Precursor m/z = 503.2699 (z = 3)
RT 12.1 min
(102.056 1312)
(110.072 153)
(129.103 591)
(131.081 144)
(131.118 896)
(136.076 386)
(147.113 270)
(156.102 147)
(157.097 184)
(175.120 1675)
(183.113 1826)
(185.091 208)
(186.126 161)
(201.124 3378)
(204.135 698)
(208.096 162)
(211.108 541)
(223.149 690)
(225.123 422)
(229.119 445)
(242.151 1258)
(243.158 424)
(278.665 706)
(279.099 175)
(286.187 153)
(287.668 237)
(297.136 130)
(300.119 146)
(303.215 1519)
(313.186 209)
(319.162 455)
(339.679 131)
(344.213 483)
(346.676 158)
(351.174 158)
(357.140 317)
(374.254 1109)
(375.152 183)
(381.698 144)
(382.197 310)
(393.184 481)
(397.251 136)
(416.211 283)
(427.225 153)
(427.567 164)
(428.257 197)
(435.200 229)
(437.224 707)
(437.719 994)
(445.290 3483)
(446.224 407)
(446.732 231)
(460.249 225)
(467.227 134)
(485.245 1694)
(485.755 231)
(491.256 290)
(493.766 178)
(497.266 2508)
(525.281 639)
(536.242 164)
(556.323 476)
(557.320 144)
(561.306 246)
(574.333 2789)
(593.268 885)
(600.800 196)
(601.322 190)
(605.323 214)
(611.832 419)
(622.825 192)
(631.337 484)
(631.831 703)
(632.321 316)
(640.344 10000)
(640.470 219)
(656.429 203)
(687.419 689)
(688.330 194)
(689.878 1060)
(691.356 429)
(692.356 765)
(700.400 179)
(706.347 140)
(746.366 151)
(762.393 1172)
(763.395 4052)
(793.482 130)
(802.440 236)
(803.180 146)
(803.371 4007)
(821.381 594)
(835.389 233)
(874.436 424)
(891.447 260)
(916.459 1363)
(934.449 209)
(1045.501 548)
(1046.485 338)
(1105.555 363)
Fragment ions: 102.06: a1 | 129.10: int(VG-CO) | 136.08: imm Y | 157.10: int(VG) | 175.12: y1 | 201.12: a2 | 211.11: b2-H2O | 223.15: y4^2+ | 229.12: b2 | 278.67: y5-H2O^2+ | 279.10: int(YD) | 286.19: y2-NH3 | 287.67: y5^2+ | 303.22: y2 | 344.21: y6^2+ | 374.25: y3 | 435.20: int(RYD) | 445.29: y4 | 497.27: parent-H2O^3+ | 525.28: b5-H2O | 556.32: y5-H2O | 561.31: y9^2+ | 574.33: y5 | 611.83: y10^2+ | 631.34: y11-H2O^2+ | 631.83: y11-NH3^2+ | 640.34: y11^2+ | 687.42: y6 | 689.88: y12^2+ | 706.35: b6 | 802.44: y7 | 803.37: b7-H2O | 821.38: b7 | 916.46: b8-H2O | 1045.50: b9-H2O | 1046.49: b9-NH3
Sequences that fit:
- EVGTRYDIEAAKR 0.99
Modifications: none
Molecular formula: C64H106N20O22
Precursor error: +5.8 ppm
Matched intensity: 62%
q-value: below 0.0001
Taxon: Nitratidesulfovibrio vulgaris
Precursor neutral mass: 1506.788 Da

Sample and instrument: Species listed for the study: Nitratidesulfovibrio vulgaris str. Hildenborough and Methanococcus maripaludis S2. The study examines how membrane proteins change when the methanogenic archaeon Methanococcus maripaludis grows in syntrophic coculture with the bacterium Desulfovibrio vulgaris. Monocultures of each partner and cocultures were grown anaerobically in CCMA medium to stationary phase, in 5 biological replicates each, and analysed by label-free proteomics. Peptides were produced with trypsin as the protease. Instrument and fragmentation method: Orbitrap Exploris 480, HCD.